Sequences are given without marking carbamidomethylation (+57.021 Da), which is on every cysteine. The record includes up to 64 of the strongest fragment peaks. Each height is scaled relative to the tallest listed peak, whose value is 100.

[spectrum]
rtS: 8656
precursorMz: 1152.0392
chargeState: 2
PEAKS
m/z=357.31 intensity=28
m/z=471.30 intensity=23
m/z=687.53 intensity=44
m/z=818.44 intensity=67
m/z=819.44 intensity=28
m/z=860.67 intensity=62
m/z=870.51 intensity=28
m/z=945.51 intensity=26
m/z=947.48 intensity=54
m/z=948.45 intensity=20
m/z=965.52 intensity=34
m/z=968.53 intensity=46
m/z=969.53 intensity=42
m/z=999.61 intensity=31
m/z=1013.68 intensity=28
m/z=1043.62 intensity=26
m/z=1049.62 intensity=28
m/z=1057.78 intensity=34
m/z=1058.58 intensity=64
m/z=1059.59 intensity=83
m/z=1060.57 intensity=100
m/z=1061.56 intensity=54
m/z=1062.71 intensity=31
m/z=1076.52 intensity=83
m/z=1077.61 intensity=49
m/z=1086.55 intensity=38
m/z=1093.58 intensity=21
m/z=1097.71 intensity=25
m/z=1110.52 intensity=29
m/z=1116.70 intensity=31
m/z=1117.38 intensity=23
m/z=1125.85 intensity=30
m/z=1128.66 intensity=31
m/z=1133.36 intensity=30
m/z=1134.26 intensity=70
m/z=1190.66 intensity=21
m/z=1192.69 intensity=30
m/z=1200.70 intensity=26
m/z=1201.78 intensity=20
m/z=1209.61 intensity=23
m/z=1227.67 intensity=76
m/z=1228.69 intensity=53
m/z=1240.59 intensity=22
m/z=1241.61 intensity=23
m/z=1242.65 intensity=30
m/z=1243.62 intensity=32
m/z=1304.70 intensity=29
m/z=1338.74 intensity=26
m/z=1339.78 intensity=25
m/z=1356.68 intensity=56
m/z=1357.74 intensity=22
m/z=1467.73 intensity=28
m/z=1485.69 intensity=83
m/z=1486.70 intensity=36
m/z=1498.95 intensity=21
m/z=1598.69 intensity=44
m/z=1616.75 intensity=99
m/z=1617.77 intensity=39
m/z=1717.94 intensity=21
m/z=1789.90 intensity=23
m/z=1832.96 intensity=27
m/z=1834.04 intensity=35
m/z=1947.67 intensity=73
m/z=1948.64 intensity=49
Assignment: EEGVVKLDEEVEEMTDNPAGL
Confidence: 90%
Chemical formula: C96H155N23O40S | Matched intensity: 50% | Bonds covered: 12 of 20 | Organism: Magallana gigas | Residues the ladder does not order: E1-V5, K6-D8, P18-G20
Ion assignments: 357.31 [y4+], 471.30 [y5+], 687.53 [y7+], 818.44 [y8+], 819.44 [y8+ isotope], 870.51 [b8+], 947.48 [y9+], 948.45 [y9+ isotope], 999.61 [b9+], 1076.52 [y10+], 1077.61 [y10+ isotope], 1086.55 [b20++], 1110.52 [b10-H2O+], 1128.66 [b10+], 1209.61 [b11-H2O+], 1227.67 [b11+], 1228.69 [b11+ isotope], 1304.70 [y12+], 1338.74 [b12-H2O+], 1339.78 [b12-H2O+ isotope], 1356.68 [b12+], 1357.74 [b12+ isotope], 1467.73 [b13-H2O+], 1485.69 [b13+], 1486.70 [b13+ isotope], 1616.75 [b14+], 1617.77 [b14+ isotope], 1717.94 [b15+], 1789.90 [y16+], 1832.96 [b16+], 1834.04 [b16+ isotope]

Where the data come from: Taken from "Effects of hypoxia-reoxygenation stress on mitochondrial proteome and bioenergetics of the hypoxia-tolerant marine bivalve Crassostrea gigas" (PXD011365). This one is from Magallana gigas. The sample: material: gill mitochondria; extract: phosphoprotein-enriched mitochondrial proteins. Cleavage enzyme: trypsin. Precursor fragmentation: CID. Fragment tolerance: 0.5 m/z.